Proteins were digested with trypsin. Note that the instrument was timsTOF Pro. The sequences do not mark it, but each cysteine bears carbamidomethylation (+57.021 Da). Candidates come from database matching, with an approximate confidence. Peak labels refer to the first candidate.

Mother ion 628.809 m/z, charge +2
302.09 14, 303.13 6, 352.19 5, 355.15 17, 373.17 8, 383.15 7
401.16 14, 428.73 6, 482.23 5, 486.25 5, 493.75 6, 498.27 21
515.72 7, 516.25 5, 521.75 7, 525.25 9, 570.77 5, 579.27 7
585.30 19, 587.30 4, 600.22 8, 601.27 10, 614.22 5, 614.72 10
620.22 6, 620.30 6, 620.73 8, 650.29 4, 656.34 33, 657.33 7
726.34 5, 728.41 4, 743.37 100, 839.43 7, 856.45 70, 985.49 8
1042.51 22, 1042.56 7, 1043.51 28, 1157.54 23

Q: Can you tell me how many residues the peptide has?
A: Length: 12 residues.

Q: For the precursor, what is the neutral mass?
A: It comes to 1255.603 Da, via (m/z − 1.00728) × 2.

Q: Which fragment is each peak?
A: 498.27 is y4, 585.30 is y5, 656.34 is y6, 743.37 is y7, 856.45 is y8, 428.73 is y8++, 985.49 is y9, 1042.51 is y10, 521.75 is y10++, 1157.54 is y11, 579.27 is y11++, 401.16 is b4, 726.34 is y7-NH3, 839.43 is y8-NH3, 383.15 is b4-H2O, 373.17 is a4, 620.30 is prec-NH3++, 1043.51 is y10 M+1

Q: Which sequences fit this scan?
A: VDGEISASHVSR [0.99]

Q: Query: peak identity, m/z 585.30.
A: The peak at m/z 585.30 comes from y5, that is, the last 5 residues (SHVSR), charge 1+.

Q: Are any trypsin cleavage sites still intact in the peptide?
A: There are none.

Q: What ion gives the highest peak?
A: mz=743.37; ion=y7; description=the last 7 residues (SASHVSR), charge 1+

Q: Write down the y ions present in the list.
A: y4, y5, y6, y7, y8, y9, y10 and y11.